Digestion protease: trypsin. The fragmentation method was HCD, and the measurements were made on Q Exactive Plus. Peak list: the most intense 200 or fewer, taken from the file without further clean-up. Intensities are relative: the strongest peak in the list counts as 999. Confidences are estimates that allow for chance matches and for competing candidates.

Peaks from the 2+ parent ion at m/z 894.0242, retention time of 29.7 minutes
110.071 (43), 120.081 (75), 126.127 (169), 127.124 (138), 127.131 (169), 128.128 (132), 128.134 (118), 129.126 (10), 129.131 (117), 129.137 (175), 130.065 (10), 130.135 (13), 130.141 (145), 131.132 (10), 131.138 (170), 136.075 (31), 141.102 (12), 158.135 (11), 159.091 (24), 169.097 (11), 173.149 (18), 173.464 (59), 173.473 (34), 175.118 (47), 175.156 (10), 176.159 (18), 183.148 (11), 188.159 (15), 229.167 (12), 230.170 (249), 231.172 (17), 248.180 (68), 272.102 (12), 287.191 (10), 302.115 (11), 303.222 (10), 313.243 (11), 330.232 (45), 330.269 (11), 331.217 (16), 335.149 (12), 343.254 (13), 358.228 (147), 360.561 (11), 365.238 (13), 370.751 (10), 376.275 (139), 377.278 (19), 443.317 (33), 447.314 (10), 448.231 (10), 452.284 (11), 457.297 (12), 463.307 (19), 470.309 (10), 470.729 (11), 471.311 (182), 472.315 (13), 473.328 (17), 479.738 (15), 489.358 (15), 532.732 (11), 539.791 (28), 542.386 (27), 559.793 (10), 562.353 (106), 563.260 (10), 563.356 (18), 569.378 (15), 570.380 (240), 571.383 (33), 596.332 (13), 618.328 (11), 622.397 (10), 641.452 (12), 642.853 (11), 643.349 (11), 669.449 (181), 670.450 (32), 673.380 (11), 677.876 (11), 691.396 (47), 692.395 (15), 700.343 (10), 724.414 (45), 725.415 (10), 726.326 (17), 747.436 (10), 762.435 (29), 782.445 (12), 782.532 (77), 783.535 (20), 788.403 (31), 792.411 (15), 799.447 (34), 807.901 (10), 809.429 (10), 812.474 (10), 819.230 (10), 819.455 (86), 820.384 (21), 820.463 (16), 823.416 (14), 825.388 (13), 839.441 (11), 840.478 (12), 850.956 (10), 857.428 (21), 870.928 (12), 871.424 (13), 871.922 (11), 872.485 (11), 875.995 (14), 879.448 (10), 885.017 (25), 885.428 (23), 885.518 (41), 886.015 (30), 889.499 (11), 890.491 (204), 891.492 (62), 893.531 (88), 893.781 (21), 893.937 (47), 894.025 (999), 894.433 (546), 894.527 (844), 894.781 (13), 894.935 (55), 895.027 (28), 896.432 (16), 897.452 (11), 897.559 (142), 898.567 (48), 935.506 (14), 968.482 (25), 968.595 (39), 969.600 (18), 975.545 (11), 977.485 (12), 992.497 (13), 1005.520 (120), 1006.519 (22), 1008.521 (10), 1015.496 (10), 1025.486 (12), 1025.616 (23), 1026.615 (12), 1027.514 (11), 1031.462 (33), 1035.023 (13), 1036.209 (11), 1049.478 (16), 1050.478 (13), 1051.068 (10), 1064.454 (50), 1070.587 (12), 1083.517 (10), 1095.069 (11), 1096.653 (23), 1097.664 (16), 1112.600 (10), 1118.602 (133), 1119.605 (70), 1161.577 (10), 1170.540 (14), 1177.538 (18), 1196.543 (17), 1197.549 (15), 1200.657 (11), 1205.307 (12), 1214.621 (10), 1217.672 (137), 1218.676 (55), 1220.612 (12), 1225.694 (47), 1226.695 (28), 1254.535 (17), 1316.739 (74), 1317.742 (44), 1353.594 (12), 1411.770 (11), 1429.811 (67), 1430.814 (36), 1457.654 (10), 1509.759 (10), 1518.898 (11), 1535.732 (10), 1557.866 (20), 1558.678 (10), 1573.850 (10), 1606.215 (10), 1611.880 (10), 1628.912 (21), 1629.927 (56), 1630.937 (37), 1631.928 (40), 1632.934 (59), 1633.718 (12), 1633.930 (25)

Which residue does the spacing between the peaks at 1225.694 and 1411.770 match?
The step is 186.076; tryptophan (W) has residue mass 186.079 and matches it.

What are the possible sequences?
[TMT6plex]-QLVVLDAGAEWK[TMT6plex], high

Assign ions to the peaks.
y1+ +K[TMT6plex] 376.28 | y2+ +W 562.35 | y3+ +E 691.40 | y4+ +A 762.44 | y5+ +G 819.46 | y6+ +A 890.49 | y7+ +D 1005.52 | y8+ +L 1118.60 | y9+ +V 1217.67 | y10+ +V 1316.74 | y11+ +L 1429.81 | b1+ +[TMT6plex]-Q 358.23 | b2+ +L 471.31 | b3+ +V 570.38 | b4+ +V 669.45 | b5+ +L 782.53 | b6+ +D 897.56 | b7+ +A 968.60 | b8+ +G 1025.62 | b9+ +A 1096.65 | b10+ +E 1225.69 | b11+ +W 1411.77 | y3-H2O+ 673.38 | y6-H2O+ 872.49 | a1+ 330.23 | a2+ 443.32 | a3+ 542.39 | a4+ 641.45 | prec-H2O++ 885.02 | prec-NH3++ 885.52 | prec++ 894.03 | Imm-W 159.09 | tag ion 230.17 | tag reporter 126.13 | tag reporter 127.12 | tag reporter 127.13 | tag reporter 128.13 | tag reporter 128.13 | tag reporter 129.13 | tag reporter 129.13 | tag reporter 129.14 | tag reporter 130.14 | tag reporter 130.14 | tag reporter 131.13 | tag reporter 131.14 | tag ion 13C 231.17 | y1+ 13C 377.28 | b2+ 13C 472.32 | y2+ 13C 563.36 | b3+ 13C 571.38 | b4+ 13C 670.45 | y3+ 13C 692.40 | b5+ 13C 783.54 | y5+ 13C 820.46 | prec-NH3++ 13C 886.02 | y6+ 13C 891.49 | prec++ 13C 894.53 | prec++ 13C2 895.03 | b6+ 13C 898.57 | b7+ 13C 969.60 | y7+ 13C 1006.52 | b8+ 13C 1026.62 | b9+ 13C 1097.66 | y8+ 13C 1119.61 | y9+ 13C 1218.68 | b10+ 13C 1226.70 | y10+ 13C 1317.74 | y11+ 13C 1430.81

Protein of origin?
Xaa-Pro aminopeptidase (CTHT_0024740, G0S5L9, Chaetomium thermophilum), residues 307 to 318.

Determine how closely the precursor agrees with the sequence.
That is an error of -3.1 ppm, since the calculated m/z is 894.0270.